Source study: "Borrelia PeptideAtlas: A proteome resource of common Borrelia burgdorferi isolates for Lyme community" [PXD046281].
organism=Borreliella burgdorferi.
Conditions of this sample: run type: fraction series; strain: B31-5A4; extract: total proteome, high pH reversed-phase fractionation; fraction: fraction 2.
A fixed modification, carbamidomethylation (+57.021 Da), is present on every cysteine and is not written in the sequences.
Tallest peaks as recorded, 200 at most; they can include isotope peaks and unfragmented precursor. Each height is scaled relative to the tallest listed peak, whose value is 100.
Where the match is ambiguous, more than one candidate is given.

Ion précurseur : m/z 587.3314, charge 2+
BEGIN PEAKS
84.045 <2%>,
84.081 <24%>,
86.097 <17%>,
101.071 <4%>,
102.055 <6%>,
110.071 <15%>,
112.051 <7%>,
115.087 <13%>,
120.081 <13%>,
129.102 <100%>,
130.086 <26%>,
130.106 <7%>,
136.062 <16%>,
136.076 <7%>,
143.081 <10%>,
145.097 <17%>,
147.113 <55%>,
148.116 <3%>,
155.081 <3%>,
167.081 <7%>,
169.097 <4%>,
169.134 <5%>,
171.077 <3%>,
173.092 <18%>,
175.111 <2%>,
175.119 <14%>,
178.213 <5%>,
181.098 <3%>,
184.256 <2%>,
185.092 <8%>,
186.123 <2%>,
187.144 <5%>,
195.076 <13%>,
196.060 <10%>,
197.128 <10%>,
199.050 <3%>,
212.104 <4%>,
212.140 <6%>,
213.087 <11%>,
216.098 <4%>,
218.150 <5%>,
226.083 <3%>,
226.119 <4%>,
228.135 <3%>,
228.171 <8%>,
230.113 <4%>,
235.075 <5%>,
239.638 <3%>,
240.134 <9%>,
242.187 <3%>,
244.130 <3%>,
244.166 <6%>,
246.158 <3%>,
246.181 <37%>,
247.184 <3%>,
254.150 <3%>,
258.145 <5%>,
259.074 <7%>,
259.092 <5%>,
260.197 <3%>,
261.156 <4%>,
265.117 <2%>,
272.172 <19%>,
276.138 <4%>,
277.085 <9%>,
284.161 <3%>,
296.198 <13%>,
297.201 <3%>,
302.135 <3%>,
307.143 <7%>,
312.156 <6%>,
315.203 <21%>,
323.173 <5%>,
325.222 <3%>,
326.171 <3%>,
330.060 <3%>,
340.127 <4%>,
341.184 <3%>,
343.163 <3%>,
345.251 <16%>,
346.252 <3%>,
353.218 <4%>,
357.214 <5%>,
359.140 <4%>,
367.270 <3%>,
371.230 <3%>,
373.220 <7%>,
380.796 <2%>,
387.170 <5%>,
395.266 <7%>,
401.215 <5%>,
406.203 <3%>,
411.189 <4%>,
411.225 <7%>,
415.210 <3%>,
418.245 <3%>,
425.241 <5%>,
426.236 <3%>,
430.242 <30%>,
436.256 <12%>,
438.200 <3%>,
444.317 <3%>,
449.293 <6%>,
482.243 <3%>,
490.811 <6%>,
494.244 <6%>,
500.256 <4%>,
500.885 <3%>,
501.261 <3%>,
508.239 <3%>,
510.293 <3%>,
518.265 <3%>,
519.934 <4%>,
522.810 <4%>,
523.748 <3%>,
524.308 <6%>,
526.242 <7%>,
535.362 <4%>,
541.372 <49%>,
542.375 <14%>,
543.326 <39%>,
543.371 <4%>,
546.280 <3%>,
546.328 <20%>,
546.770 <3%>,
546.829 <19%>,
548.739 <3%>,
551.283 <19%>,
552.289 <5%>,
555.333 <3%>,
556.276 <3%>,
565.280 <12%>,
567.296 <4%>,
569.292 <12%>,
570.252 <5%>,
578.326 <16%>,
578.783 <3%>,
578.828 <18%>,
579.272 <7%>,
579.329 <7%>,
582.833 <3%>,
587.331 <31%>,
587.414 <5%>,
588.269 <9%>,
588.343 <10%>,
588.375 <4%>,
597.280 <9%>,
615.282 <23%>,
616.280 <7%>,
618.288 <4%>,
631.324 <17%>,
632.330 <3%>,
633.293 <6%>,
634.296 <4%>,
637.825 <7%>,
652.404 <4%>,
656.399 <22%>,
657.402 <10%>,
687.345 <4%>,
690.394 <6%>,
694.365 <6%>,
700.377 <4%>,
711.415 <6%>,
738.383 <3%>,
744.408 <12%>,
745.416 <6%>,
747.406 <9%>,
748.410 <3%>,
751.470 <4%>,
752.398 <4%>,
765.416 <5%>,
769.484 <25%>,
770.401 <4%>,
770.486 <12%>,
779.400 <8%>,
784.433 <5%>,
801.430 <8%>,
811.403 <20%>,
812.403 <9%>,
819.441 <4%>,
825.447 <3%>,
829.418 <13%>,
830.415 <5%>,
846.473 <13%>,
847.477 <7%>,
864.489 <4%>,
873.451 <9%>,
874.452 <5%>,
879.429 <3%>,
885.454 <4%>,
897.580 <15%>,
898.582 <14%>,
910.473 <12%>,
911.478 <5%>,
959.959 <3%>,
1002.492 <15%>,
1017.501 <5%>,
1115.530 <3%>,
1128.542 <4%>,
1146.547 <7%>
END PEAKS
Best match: EM[Oxidation]KLDPVVVK, probability 99%
PTMs: oxidation on M2 | Chemical formula: C52H92N12O16S | Monoisotopic mass: 1172.6475 Da | Intensity explained: 47% | Observed mass: 1172.648 Da
Matched peaks: 129.102 y1-H2O | 147.113 y1 | 541.372 y5 | 246.181 y2 | 587.331 prec(2+) | 130.086 y1-NH3 | 769.484 y7 | 84.081 imm K-NH3 | 615.282 b5-H2O | 656.399 y6 | 811.403 b7-H2O | 578.828 prec-H2O(2+) M+1 | 86.097 imm L/I | 578.326 prec-H2O(2+) | 345.251 y3 | 897.580 y8 | 542.375 y5 M+1 | 898.582 y8 M+1 | 296.198 PVV internal | 829.418 b7 | 770.486 y7 M+1 | 910.473 b8-H2O | 569.292 b5-CH4SO | 213.087 b2-CH4SO | 657.402 y6 M+1 | 277.085 b2 | 812.403 b7-H2O M+1 | 228.171 y2-H2O | 801.430 a7 | 259.074 b2-H2O | 616.280 b5-H2O M+1 | 579.329 prec-H2O(2+) M+2 | 411.225 DPVV internal | 130.106 y1-H2O M+1 | 395.266 PVVV internal | 102.055 a1 | 449.293 y8(2+) | 312.156 DPV internal | 490.811 y9-CH4SO(2+) | 633.293 b5 | 911.478 b8-H2O M+1 | 830.415 b7 M+1 | 765.416 b7-CH4SO | 387.170 b3-H2O | 425.241 LDPV internal | 357.214 KLD internal | 543.371 y5 M+2 | 634.296 b5 M+1 | 751.470 y7-H2O | 864.489 b8-CH4SO | 500.256 b4-H2O | 522.810 y9(2+) | 326.171 LDP internal | 148.116 y1 M+1 | 555.333 prec-CH4SO(2+) | 518.265 b4 | 346.252 y3 M+1 | 247.184 y2 M+1 | 406.203 b7-H2O(2+) | 415.210 b7(2+) | 444.317 y4 | 501.261 b4-H2O M+1 | 297.201 PVV internal M+1 | 341.184 b3-CH4SO | 84.045 imm E-H2O